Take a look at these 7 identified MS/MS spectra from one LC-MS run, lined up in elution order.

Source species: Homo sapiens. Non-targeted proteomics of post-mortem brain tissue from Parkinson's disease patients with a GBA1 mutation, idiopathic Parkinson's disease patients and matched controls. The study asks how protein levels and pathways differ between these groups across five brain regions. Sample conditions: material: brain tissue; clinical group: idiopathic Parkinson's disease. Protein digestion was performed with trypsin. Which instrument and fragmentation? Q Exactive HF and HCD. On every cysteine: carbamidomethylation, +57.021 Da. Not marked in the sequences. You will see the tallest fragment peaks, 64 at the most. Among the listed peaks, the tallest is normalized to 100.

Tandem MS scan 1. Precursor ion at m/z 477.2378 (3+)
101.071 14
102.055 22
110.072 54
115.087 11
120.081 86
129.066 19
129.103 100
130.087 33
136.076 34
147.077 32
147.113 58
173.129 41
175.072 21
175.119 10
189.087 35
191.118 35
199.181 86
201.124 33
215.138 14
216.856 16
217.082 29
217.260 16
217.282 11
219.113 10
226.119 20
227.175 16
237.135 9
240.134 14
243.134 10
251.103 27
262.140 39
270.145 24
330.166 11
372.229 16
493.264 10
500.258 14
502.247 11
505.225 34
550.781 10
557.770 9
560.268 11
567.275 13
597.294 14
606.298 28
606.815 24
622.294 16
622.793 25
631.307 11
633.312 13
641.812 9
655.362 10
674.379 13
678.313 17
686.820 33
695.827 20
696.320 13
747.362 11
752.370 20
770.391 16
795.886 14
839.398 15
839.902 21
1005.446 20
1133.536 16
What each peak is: 129.103 y1-H2O, 120.081 imm F, 147.113 y1, 110.072 imm H, 262.140 y2, 191.118 a2, 130.087 y1-NH3, 606.298 y10 2+, 102.055 imm E, 597.294 y10-H2O 2+, 500.258 y8 2+, 633.312 y5, 219.113 b2, 641.812 y11 2+, 557.770 y9 2+
Match: FAPN(deam)HTKELEDK (firm, 98%)

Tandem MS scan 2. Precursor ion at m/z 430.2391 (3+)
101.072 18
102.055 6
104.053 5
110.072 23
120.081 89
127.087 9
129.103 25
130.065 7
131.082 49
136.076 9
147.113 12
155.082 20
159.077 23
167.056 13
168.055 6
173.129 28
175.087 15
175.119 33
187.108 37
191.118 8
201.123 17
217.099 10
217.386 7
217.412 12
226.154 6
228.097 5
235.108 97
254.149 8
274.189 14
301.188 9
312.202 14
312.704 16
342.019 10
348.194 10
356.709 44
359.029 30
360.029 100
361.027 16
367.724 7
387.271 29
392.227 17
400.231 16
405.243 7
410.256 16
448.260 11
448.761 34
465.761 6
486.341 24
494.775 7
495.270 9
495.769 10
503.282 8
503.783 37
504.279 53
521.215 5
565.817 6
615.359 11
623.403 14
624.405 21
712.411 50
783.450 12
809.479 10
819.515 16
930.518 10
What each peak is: 120.081 imm F, 712.411 y6, 131.082 a2, 356.709 y6 2+, 175.119 y1, 159.077 b2, 101.072 imm Q, 392.227 y7 2+, 400.231 y3, 783.450 y7, 615.359 y5, 930.518 y8, 348.194 y6-NH3 2+, 465.761 y8 2+, 565.817 y10 2+, 228.097 b3-H2O
Match: SASLFAPSKPQR (firm, 99%)

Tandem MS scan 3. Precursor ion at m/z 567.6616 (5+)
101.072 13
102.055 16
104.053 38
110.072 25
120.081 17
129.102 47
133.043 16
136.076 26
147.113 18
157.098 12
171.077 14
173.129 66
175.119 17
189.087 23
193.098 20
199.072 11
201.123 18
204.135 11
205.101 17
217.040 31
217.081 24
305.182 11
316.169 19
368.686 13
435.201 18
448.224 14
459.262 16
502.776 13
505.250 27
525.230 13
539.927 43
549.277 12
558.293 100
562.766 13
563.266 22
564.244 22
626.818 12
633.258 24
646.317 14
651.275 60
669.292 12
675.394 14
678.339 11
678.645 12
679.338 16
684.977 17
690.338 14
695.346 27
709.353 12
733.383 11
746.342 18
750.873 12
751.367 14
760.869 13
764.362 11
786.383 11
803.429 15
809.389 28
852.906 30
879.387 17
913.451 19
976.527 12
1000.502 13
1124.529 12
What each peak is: 173.129 SI-CO internal, 651.275 b6-H2O, 129.102 y1-H2O, 539.927 y14 3+, 104.053 imm M, 852.906 y15 2+, 809.389 y14 2+, 505.250 y9 2+, 695.346 y12 2+, 110.072 imm H, 217.081 b2, 189.087 a2, 564.244 b5-H2O, 563.266 y10 2+ isotope, 201.123 SI internal, 147.113 y1, 435.201 b4-H2O, 879.387 b8-H2O, 120.081 imm F, 102.055 a1, 101.072 imm Q, 760.869 y13 2+, 562.766 y10 2+, 669.292 b6, 626.818 y11 2+, 1124.529 y10, 709.353 y6, 764.362 b7-H2O, 305.182 y3, 199.072 b2-H2O, 204.135 y2
Match: ESVHESIDTMSPMHKN(deam)GDKEFQTGK via the M+1 peak (good, 90%)

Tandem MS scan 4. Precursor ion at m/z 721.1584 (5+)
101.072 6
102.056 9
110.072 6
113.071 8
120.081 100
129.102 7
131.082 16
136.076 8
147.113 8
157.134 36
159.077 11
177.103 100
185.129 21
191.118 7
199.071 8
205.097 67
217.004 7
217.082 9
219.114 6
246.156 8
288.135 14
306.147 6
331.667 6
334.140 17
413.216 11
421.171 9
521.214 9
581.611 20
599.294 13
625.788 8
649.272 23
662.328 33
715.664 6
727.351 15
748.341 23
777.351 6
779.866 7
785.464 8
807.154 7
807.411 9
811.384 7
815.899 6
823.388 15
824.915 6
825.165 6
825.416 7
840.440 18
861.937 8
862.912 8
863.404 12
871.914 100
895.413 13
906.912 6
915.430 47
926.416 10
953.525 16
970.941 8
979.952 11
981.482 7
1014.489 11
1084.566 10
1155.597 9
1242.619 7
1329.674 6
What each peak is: 120.081 imm F, 177.103 GF-CO internal, 871.914 y15 2+, 205.097 GF internal, 915.430 y16 2+, 581.611 y15 3+, 840.440 y6, 334.140 GFE internal, 131.082 SA-CO internal, 953.525 y7, 823.388 y14 2+, 727.351 y5, 599.294 y4, 863.404 y15-NH3 2+, 979.952 y17 2+, 159.077 SA internal, 413.216 y3, 1084.566 y8, 102.056 imm E, 217.082 ES internal, 1155.597 y9, 421.171 GFES internal, 199.071 ES-H2O internal, 970.941 y17-H2O 2+, 862.912 y15-H2O 2+, 136.076 imm Y, 147.113 y1, 779.866 y13 2+, 129.102 y1-H2O, 1242.619 y10, 1329.674 y11, 906.912 y16-NH3 2+, 101.072 imm Q, 110.072 imm H
Match: NGVDLLMKYIYKGFESPSDNSSAMLLQWHEK via the M+1 peak (good, 95%)

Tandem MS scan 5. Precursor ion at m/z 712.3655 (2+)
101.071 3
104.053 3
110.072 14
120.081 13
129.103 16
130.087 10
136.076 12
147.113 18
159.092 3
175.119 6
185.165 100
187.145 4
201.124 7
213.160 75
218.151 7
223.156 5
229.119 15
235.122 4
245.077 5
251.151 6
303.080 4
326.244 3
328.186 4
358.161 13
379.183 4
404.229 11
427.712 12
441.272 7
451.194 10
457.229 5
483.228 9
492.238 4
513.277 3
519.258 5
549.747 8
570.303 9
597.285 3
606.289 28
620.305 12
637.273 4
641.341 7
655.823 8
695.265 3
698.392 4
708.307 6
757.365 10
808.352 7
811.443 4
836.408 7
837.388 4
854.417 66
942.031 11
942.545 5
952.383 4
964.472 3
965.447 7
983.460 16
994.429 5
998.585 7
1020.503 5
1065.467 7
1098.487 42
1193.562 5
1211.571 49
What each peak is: 185.165 a2, 213.160 b2, 854.417 y7, 1211.571 y10, 1098.487 y9, 606.289 y10 2+, 147.113 y1, 983.460 y8, 129.103 y1-H2O, 229.119 ID internal, 110.072 imm H, 358.161 IDE internal, 620.305 y5, 427.712 y7 2+, 404.229 y3, 757.365 y6, 451.194 PHTD internal, 130.087 y1-NH3, 483.228 y8-H2O 2+, 655.823 y11 2+, 549.747 y9 2+, 218.151 y2, 836.408 y7-H2O, 441.272 b4, 201.124 y2-NH3, 965.447 y8-H2O, 708.307 PHTDWA internal, 519.258 y4, 245.077 DE internal, 1193.562 y10-H2O, 457.229 VIDE internal, 1020.503 b9, 235.122 PH internal, 379.183 y6 2+, 492.238 y8 2+, 637.273 PHTDW internal, 328.186 VID internal, 837.388 y7-NH3, 159.092 imm W, 597.285 y10-H2O 2+, 326.244 b3
Match: LVIDEPHTDWAK (firm, 99%)

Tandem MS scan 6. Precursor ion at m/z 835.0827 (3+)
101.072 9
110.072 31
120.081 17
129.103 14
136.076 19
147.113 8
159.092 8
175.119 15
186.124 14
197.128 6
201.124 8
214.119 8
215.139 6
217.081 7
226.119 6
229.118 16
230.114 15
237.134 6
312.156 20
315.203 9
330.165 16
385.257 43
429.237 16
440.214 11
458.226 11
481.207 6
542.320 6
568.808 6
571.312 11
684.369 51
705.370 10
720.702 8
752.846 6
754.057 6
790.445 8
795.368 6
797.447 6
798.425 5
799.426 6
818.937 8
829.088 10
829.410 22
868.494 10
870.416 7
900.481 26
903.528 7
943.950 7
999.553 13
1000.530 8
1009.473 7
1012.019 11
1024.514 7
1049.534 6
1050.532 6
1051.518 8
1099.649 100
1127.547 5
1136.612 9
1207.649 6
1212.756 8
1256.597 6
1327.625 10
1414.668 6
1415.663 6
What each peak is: 385.257 y3, 110.072 imm H, 900.481 y8, 829.410 prec-NH3 3+, 175.119 y1, 999.553 y9, 1012.019 y18 2+, 829.088 prec-H2O 3+, 101.072 imm Q, 1136.612 y10, 720.702 y19 3+, 217.081 a2, 481.207 b4, 1207.649 y11, 568.808 y10 2+, 795.368 b7, 799.426 y7, 752.846 b13 2+
Match: EDVHSQVICEVAHVTLQ(deam)GDPLR (good, 85%)

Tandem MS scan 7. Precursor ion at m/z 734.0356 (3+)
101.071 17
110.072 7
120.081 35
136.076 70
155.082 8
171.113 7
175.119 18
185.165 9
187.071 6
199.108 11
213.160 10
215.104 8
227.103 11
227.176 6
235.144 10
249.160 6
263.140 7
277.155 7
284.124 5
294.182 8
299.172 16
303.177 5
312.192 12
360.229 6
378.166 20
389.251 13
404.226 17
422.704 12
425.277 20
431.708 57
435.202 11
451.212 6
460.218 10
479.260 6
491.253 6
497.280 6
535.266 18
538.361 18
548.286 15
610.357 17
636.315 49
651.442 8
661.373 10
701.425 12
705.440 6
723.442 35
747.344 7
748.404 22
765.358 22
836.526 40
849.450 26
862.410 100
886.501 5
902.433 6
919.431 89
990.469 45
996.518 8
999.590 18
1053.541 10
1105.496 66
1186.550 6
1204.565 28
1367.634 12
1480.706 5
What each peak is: 120.081 imm F, 1204.565 b13, 849.450 y7, 748.404 y6, 175.119 y1, 548.286 y4, 435.202 y3, 661.373 y5, 213.160 b2, 1053.541 y9, 185.165 a2, 996.518 y8, 110.072 imm H, 360.229 b3
Match: LVFHSFGGGTGSGFTSLLMER (firm, 99%)